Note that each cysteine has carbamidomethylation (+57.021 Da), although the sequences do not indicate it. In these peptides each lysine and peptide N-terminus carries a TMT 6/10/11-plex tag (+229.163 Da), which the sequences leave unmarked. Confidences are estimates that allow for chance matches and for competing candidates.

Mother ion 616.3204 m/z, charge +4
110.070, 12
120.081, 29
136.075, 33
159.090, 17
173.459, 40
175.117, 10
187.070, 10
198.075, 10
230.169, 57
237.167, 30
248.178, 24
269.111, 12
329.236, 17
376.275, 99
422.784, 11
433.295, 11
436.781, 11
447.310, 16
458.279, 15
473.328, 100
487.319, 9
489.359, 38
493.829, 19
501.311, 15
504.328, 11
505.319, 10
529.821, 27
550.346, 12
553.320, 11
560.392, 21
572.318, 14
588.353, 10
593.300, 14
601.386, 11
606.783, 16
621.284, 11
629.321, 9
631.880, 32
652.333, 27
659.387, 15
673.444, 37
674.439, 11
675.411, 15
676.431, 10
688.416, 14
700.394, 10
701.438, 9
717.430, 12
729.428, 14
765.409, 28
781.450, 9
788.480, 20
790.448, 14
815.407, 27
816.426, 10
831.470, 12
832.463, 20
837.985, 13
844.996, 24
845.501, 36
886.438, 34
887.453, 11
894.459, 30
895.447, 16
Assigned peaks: {"376.275": "y1", "473.328": "y2", "237.167": "y2++", "588.353": "y3", "659.387": "y4", "329.236": "b1", "458.279": "b2", "572.318": "b3", "815.407": "b5", "886.438": "b6", "230.169": "whole tag"}
Call: VENQDAIDAAMVGM[Oxidation]LADPK
Posterior probability: 0.60
Other candidates: VENQDAIDAAM[Oxidation]VGMLADPK (confidence 0.40)
Precursor neutral mass: 2461.252 Da

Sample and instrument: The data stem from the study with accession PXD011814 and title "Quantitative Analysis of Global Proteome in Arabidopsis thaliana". Material from Arabidopsis thaliana was analysed. Enzyme: trypsin. Fragment spectra were generated by HCD and measured on Q Exactive.